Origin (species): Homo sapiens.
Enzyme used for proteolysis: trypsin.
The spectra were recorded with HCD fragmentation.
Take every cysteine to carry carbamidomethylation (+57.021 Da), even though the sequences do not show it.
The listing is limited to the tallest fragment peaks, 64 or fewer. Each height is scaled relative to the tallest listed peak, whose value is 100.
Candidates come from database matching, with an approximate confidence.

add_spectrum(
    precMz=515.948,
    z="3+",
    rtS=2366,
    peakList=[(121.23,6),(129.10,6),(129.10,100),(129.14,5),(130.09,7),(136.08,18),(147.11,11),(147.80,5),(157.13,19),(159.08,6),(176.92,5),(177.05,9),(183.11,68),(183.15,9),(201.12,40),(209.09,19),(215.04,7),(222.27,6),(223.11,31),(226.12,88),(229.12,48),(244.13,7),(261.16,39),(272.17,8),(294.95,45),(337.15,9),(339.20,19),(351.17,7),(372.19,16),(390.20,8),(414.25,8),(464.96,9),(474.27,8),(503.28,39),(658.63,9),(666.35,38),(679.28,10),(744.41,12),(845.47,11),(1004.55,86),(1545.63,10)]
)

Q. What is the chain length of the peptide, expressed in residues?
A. It contains 13 residues.

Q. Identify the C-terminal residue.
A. K (lysine).

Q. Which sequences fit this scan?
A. LDANKPIQYLENK
Confidence: confident, 99%

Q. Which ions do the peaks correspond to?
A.
y1 147.11
y2 261.16
y3 390.20
y4 503.28
y5 666.35
y8 1004.55
b2 229.12
y1-H2O 129.10
y1-NH3 130.09
y2-NH3 244.13
y3-H2O 372.19
a2 201.12
int. PIQ 339.20
Y immonium 136.08

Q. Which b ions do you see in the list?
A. b2.